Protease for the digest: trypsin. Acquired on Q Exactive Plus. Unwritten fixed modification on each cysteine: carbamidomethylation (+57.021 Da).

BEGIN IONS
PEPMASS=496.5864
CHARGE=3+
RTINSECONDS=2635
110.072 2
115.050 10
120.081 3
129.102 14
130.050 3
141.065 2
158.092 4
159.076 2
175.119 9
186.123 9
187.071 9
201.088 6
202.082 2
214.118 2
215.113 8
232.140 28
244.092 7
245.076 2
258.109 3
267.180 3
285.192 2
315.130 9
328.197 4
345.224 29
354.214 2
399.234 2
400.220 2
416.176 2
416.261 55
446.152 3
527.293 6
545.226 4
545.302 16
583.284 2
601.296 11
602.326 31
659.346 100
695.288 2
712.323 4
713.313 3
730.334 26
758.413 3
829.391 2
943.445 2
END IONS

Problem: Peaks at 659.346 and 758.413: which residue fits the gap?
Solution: Peak-to-peak difference 99.067; matches valine (V), residue mass 99.068.

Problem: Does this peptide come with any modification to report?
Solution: No modifications to list.

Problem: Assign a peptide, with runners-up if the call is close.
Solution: GKVNSDEVGGEALGR
ID confidence: 99%
Other possibilities: nothing close

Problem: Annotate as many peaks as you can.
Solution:
  115.050 internal GG
  158.092 y1-NH3
  159.076 internal GE-CO
  175.119 y1
  186.123 b2
  187.071 internal GE
  201.088 internal EA
  202.082 internal NS
  214.118 internal VN
  215.113 y2-NH3
  232.140 y2
  244.092 internal GGE
  245.076 internal DE
  258.109 internal GEA
  267.180 b3-H2O
  285.192 b3
  315.130 internal GGEA
  328.197 y3-NH3
  345.224 y3
  399.234 b4
  416.176 internal VNSD
  416.261 y4
  446.152 internal NSDE
  527.293 y5-H2O
  545.302 y5
  583.284 b6-H2O
  601.296 b6
  602.326 y6
  659.346 y7
  712.323 b7-H2O
  713.313 b7-NH3
  730.334 b7
  758.413 y8
  943.445 b10

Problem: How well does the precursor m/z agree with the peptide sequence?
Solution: Error -0.1 ppm vs. calculated m/z 496.5865.